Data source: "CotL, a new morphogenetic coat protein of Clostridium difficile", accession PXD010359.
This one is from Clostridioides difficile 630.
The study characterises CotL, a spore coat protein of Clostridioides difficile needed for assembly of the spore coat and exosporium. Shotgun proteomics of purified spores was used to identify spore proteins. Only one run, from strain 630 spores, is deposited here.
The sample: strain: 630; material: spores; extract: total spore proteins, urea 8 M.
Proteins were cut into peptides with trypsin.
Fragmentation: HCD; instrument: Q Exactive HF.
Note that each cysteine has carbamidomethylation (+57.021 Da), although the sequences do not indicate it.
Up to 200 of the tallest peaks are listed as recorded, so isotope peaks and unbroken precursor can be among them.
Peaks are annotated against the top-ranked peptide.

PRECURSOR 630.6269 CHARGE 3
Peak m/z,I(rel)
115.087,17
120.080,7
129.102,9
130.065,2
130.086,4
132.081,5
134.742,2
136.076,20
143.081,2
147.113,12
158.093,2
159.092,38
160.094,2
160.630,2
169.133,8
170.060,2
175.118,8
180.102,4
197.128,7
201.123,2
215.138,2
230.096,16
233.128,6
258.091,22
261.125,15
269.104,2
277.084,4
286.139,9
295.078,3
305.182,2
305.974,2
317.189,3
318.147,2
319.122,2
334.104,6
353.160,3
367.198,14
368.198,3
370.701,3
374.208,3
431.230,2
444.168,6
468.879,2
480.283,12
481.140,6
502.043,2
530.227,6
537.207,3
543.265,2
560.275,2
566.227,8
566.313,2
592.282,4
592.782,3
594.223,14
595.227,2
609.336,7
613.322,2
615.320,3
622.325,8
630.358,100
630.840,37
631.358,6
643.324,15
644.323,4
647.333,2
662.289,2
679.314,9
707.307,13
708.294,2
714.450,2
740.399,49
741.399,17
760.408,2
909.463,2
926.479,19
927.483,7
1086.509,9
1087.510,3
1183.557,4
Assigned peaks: 129.102 y1-H2O; 130.086 y1-NH3; 136.076 immonium Y; 147.113 y1; 159.092 immonium W; 160.094 immonium W isotope; 197.128 b2-CH4SO; 230.096 int(PC-CO); 233.128 a2; 258.091 int(PC); 261.125 b2; 277.084 int(M(+15.99)E); 295.078 int(M(+15.99)M(+15.99)); 334.104 int(M(+15.99)EG); 367.198 y3; 368.198 y3 isotope; 370.701 y6++; 374.208 int(PYI); 431.230 int(PYIG); 444.168 int(PCW); 480.283 y4; 481.140 int(M(+15.99)M(+15.99)EG); 530.227 b5-CH4SO; 537.207 b4; 566.227 a5; 592.282 y9++; 592.782 y9++ isotope; 594.223 b5; 595.227 b5 isotope; 679.314 a6; 707.307 b6; 740.399 y6; 741.399 y6 isotope; 909.463 y7-NH3; 926.479 y7; 927.483 y7 isotope; 1086.509 y8; 1087.510 y8 isotope; 1183.557 y9
Peptide matches: {"IM(+15.99)M(+15.99)EGIPCWPYIGYK": "99%"}
PTMs: oxidation on M2 and oxidation on M3 | Formula: C87H128N18O23S3 | Calculated monoisotopic mass: 1888.8562 Da | Matched intensity: 57% | Bond coverage: 10 of 14 | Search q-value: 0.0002 | Observed mass: 1888.859 Da